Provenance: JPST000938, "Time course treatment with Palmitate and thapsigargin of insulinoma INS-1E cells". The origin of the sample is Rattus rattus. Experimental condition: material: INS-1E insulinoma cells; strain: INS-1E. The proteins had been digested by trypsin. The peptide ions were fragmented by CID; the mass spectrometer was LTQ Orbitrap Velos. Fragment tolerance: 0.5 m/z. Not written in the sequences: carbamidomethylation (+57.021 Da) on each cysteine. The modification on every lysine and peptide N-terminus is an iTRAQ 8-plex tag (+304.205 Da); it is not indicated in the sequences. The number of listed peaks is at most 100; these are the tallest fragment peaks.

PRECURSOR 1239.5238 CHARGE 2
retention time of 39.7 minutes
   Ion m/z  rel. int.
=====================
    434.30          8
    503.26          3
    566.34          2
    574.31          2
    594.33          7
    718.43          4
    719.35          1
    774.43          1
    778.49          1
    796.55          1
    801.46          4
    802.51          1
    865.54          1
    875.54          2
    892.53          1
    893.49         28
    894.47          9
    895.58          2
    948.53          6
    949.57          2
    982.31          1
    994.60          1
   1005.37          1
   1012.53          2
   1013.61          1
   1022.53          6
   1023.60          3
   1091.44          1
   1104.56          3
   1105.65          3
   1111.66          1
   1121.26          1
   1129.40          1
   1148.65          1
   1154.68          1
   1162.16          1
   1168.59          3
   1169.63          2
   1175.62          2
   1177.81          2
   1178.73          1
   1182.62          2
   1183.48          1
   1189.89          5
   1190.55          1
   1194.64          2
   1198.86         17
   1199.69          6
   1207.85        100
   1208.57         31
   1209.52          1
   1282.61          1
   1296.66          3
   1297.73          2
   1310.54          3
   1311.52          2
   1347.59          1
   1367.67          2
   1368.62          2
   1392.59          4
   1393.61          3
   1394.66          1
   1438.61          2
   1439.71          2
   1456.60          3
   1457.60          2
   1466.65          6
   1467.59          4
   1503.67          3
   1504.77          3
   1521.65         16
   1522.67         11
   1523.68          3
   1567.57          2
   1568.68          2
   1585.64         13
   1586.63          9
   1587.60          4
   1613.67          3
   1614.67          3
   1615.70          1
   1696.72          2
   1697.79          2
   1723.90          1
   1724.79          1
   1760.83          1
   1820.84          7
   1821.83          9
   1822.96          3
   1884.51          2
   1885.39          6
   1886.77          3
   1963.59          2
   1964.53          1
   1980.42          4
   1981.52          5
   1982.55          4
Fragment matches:
574.31	y_4
718.43	y_6 +GS
1168.59	y_10
1296.66	y_12 +GA
1456.60	y_13 +C
1585.64	y_14 +E
434.30	b_1 +E
594.33	b_2 +C
893.49	b_5 +PSD
1022.53	b_6 +E
1310.54	b_9 +CGA
1367.67	b_10 +G
1466.65	b_11 +V
1613.67	b_12 +F
875.54	b_5-H2O
1886.77	b_15-H2O
719.35	y_6 M+1
894.47	b_5 M+1
1023.60	b_6 M+1
1169.63	y_10 M+1
1297.73	y_12 M+1
1311.52	b_9 M+1
1368.62	b_10 M+1
1457.60	y_13 M+1
1467.59	b_11 M+1
1586.63	y_14 M+1
1614.67	b_12 M+1
Peptide call: ECPSDECGAGVFM[Oxidation]GSHFDR
Est. probability: 0.99
Formula: C95[13C]7H152N29[15N]O36S3
Intensity explained: 29%
Measured neutral mass: 2477.033 Da